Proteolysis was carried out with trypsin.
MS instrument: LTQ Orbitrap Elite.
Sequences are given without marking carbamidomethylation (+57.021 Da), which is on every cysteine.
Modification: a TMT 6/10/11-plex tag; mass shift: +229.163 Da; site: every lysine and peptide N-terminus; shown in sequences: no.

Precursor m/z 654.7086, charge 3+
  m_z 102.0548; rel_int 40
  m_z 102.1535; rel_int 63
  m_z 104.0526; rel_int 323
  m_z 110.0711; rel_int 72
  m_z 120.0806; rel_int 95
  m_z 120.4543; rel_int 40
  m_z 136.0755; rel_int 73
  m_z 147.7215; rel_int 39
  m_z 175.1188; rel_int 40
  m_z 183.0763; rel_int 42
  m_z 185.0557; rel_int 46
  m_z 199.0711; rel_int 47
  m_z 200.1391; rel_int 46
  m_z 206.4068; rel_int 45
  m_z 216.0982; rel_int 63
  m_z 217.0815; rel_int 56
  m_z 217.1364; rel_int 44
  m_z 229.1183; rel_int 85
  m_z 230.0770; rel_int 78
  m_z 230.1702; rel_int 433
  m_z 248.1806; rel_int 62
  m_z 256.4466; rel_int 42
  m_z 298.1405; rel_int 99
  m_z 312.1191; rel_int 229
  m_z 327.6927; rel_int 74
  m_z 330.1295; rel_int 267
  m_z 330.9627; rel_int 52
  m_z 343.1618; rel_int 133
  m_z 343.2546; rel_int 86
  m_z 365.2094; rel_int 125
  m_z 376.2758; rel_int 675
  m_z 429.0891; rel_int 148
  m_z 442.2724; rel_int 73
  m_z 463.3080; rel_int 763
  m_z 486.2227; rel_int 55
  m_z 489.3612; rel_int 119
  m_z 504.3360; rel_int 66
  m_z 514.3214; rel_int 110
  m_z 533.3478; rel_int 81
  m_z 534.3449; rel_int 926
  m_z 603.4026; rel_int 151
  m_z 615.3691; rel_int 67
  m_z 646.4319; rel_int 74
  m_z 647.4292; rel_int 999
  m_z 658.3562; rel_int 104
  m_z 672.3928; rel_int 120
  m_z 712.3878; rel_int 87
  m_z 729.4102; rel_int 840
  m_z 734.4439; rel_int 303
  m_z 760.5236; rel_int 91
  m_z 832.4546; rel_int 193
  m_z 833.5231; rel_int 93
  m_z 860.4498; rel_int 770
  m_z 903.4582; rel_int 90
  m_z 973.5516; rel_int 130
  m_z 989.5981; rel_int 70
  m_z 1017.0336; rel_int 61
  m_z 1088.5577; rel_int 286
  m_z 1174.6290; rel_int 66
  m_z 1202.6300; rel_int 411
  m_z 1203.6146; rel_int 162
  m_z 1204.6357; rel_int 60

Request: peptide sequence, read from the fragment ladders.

The precursor at m/z 654.7086 with charge 3+ has a neutral mass of 1961.104 Da.

Starting from water plus a proton (19.018), the y series reads from the C-terminus:
y1 376.2758: +357.2580 = K(+229.16)
y2 463.3080: +87.0322 = S
y3 534.3449: +71.0369 = A
y4 647.4292: +113.0843 = L/I
y5 760.5236: +113.0944 = L/I
y7 989.5981: +229.0745 = maybe D + N; order not shown
MH+ exceeds the last y ion by 972.51, corresponding to a gap of unknown composition

From the N-terminus, the b series, with one proton (1.007) as its origin:
b1 343.2546: +342.2473 = L/I with the terminal +229.16
b3 514.3214: +171.0668 = maybe G + N; order not shown
b4 615.3691: +101.0477 = T
b5 672.3928: +57.0237 = G
b6 729.4102: +57.0174 = G
b7 860.4498: +131.0396 = M
b9 1088.5577: +228.1079 = maybe D + L/I, or E + V, or M + P; order not shown

b 860.4498 plus y 989.5981 differs from the neutral mass plus two protons by 113.07 = L/I
b 1088.5577 plus y 989.5981 differs from the neutral mass plus two protons by 115.04 = D
b 1088.5577 plus y 760.5236 differs from the neutral mass plus two protons by 114.04 = N

Reading, N- to C-terminus: L[171.0668]TGGMLDNLLASK (unresolved stretches are given as masses). Leu and Ile weigh the same, so both are written L.

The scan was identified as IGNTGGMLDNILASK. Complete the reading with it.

171.0668 = GN (calculated 171.064)
Peptide mass: 1961.102 Da (calculated).

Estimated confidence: high, 99%
Annotation: 376.2758 is y1 +K; 463.3080 is y2 +S; 534.3449 is y3 +A; 647.4292 is y4 +L; 760.5236 is y5 +I; 989.5981 is y7 +DN; 343.2546 is b1 +I; 514.3214 is b3 +GN; 615.3691 is b4 +T; 672.3928 is b5 +G; 729.4102 is b6 +G; 860.4498 is b7 +M; 1088.5577 is b9 +LD; 712.3878 is b6-NH3; 832.4546 is a7; 216.0982 is internal-NT; 229.1183 is internal-LD; 230.0770 is internal-DN; 343.1618 is internal-LDN; 104.0526 is immonium M; 230.1702 is whole tag